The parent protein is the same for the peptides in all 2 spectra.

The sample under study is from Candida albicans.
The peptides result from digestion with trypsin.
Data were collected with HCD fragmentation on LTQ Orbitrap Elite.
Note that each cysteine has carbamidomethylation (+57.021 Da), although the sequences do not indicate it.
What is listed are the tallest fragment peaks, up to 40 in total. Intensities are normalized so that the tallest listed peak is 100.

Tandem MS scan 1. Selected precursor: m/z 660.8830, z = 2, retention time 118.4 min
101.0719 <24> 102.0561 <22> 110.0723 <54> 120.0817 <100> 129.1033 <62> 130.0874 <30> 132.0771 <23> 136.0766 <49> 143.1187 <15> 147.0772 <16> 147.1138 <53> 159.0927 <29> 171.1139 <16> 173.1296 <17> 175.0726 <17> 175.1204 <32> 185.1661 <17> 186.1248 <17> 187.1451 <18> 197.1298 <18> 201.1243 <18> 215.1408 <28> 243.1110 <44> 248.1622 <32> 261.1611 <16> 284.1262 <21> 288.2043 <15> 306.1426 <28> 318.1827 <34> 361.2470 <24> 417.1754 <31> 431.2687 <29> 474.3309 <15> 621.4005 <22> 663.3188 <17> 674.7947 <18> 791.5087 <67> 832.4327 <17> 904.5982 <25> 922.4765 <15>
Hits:
- SSNQIGIFLLTK	99%
Annotation:
101.0719 <24>(imm Q) 102.0561 <22>(?) 110.0723 <54>(?) 120.0817 <100>(imm F) 129.1033 <62>(y1-H2O) 130.0874 <30>(y1-NH3) 132.0771 <23>(?) 136.0766 <49>(?) 143.1187 <15>(?) 147.0772 <16>(a2) 147.1138 <53>(y1) 159.0927 <29>(?) 171.1139 <16>(?) 173.1296 <17>(?) 175.0726 <17>(b2) 175.1204 <32>(?) 185.1661 <17>(?) 186.1248 <17>(?) 187.1451 <18>(?) 197.1298 <18>(?) 201.1243 <18>(?) 215.1408 <28>(?) 243.1110 <44>(?) 248.1622 <32>(y2) 261.1611 <16>(?) 284.1262 <21>(?) 288.2043 <15>(?) 306.1426 <28>(?) 318.1827 <34>(internal GIF) 361.2470 <24>(y3) 417.1754 <31>(b4) 431.2687 <29>(internal IGIF) 474.3309 <15>(y4) 621.4005 <22>(y5) 663.3188 <17>(?) 674.7947 <18>(?) 791.5087 <67>(y7) 832.4327 <17>(?) 904.5982 <25>(y8) 922.4765 <15>(?)

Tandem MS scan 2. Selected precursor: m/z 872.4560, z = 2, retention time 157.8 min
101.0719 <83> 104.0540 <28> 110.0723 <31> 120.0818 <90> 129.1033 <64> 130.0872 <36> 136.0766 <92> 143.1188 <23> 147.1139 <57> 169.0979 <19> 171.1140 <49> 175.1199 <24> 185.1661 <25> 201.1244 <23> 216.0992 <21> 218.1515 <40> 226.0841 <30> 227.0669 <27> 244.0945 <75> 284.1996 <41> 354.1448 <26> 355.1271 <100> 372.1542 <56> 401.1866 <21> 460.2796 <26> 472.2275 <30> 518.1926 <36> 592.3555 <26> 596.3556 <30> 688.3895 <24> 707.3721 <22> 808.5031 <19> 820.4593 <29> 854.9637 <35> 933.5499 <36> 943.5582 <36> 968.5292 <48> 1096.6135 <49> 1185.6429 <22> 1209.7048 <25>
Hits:
- QDQYLYLLDNFIAK	99%
Annotation:
101.0719 <83>(a1) 104.0540 <28>(?) 110.0723 <31>(?) 120.0818 <90>(imm F) 129.1033 <64>(y1-H2O) 130.0872 <36>(y1-NH3) 136.0766 <92>(imm Y) 143.1188 <23>(?) 147.1139 <57>(y1) 169.0979 <19>(?) 171.1140 <49>(?) 175.1199 <24>(?) 185.1661 <25>(?) 201.1244 <23>(y2-NH3) 216.0992 <21>(a2) 218.1515 <40>(y2) 226.0841 <30>(b2-H2O) 227.0669 <27>(b2-NH3) 244.0945 <75>(b2) 284.1996 <41>(?) 354.1448 <26>(b3-H2O) 355.1271 <100>(b3-NH3) 372.1542 <56>(b3) 401.1866 <21>(?) 460.2796 <26>(?) 472.2275 <30>(?) 518.1926 <36>(b4-NH3) 592.3555 <26>(y5) 596.3556 <30>(y10-H2O++) 688.3895 <24>(?) 707.3721 <22>(y6) 808.5031 <19>(?) 820.4593 <29>(y7) 854.9637 <35>(?) 933.5499 <36>(y8) 943.5582 <36>(?) 968.5292 <48>(?) 1096.6135 <49>(y9) 1185.6429 <22>(?) 1209.7048 <25>(y10)

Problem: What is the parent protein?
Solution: Dck1p (DCK1, A0A1D8PH11).